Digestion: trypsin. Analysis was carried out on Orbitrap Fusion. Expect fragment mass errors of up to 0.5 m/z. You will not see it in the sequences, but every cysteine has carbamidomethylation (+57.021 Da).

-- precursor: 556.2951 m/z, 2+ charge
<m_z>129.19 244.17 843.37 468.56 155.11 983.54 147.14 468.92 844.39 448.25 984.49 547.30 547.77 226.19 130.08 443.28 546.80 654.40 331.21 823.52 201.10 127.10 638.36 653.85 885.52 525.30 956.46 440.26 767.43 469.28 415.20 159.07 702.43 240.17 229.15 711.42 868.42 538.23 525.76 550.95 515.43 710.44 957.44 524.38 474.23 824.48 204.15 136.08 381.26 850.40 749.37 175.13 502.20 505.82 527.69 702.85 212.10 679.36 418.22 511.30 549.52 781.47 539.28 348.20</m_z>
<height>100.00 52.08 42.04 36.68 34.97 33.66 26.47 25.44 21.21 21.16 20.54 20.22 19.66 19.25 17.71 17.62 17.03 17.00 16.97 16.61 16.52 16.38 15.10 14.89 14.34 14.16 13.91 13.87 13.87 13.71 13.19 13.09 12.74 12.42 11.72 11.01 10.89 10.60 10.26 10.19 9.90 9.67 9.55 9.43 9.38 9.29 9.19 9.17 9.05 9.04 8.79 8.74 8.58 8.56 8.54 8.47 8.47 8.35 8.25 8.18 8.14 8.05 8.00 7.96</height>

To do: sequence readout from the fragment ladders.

Precursor at m/z 556.2951 and 2+, hence neutral mass 1110.576 Da.

The y series goes from the C-terminus, and its starting value is water plus a proton (19.018):
y1 147.14: +128.12 = K/Q
y2 244.17: +97.03 = P
y? 710.44: +466.27 = a gap, left open
y? 823.52: +113.08 = L/I
y? 983.54: +160.02 = C(+57.02)
MH+ minus the last y ion: 128.04 = K/Q

The b-ion series, read from the N-terminus, with a start of 1.007 (one proton):
b? 767.43: +766.42 = a gap, left open
b? 868.42: +100.99 = T
Subtracting water and the last b ion from MH+: 225.15 = a gap, perhaps K/Q + P

Between the cleavages of b 767.43 and y 710.44, by the precursor mass: 365.28 = a gap, left open

The steps fix (K/Q)CL(365.28 Da)TP(K/Q), where a mass stands for residues that they leave open. Each L may be isoleucine.

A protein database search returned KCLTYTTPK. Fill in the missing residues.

TYT accounts for the 365.28 gap (calc. 365.159).
The peptide's calculated mass is 1110.574 Da.

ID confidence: 0.99
Identified fragments:
- 129.19: y1-H2O
- 136.08: imm. Y
- 147.14: y1
- 226.19: y2-H2O
- 244.17: y2
- 547.30: precursor-H2O(2+)
- 710.44: y6
- 749.37: b6-H2O
- 767.43: b6
- 823.52: y7
- 824.48: y7 13C
- 850.40: b7-H2O
- 868.42: b7
- 983.54: y8
- 984.49: y8 13C